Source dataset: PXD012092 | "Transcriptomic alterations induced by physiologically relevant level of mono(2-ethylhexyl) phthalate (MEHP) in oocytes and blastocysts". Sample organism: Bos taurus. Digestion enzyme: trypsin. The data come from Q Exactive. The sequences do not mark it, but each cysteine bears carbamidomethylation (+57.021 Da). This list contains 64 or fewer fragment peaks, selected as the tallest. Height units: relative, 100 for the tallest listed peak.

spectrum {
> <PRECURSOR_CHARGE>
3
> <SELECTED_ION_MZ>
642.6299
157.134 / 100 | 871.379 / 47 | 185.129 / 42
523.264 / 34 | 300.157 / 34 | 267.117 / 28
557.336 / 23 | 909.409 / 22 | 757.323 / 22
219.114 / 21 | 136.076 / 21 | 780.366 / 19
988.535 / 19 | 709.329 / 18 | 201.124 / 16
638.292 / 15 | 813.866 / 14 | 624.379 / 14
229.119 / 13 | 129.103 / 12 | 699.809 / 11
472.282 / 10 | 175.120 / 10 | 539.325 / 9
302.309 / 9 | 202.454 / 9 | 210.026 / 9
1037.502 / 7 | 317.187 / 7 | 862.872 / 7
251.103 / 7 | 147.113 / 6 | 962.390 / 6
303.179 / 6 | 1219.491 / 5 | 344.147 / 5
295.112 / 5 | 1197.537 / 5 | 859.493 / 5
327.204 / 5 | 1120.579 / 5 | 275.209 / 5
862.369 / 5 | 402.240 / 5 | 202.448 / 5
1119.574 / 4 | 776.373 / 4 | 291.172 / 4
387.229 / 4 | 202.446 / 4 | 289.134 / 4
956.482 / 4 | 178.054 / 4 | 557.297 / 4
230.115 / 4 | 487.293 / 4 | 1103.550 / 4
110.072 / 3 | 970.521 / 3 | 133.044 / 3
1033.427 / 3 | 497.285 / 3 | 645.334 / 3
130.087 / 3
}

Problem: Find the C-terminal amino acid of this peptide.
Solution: Arginine (R).

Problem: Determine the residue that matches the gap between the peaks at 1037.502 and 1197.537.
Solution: For a gap of 160.035, the match is cysteine (C) with carbamidomethylation, with residue mass 160.031.

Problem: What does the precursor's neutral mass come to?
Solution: The calculation (m/z − 1.00728) × 3 returns 1924.868 Da.

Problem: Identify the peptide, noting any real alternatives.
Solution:
* ALDLDSNCKEAADGYQR	secure

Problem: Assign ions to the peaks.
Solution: 175.120 [y_1]; 303.179 [y_2]; 523.264 [y_4]; 638.292 [y_5]; 709.329 [y_6]; 780.366 [y_7]; 909.409 [y_8]; 1037.502 [y_9]; 1197.537 [y_10]; 699.809 [y_12(2+)]; 757.323 [y_13(2+)]; 813.866 [y_14(2+)]; 871.379 [y_15(2+)]; 185.129 [b_2]; 300.157 [b_3]; 862.369 [y_15-H2O(2+)]; 862.872 [y_15-NH3(2+)]; 157.134 [a_2]; 201.124 [internal LD-CO]; 229.119 [internal LD]; 289.134 [internal CK]; 344.147 [internal DLD]; 133.044 [C(cam) immonium]; 136.076 [Y immonium]

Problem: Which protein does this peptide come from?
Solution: Stress-induced-phosphoprotein 1 (STIP1, Q3ZBZ8), residues 454 to 470.

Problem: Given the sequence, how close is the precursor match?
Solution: Theoretical m/z 642.6268; mass error +4.9 ppm.

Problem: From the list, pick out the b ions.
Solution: b2 and b3.

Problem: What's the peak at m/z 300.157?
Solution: Assignment for m/z 300.157: b_3, i.e. the first 3 residues (ALD), charge 1+.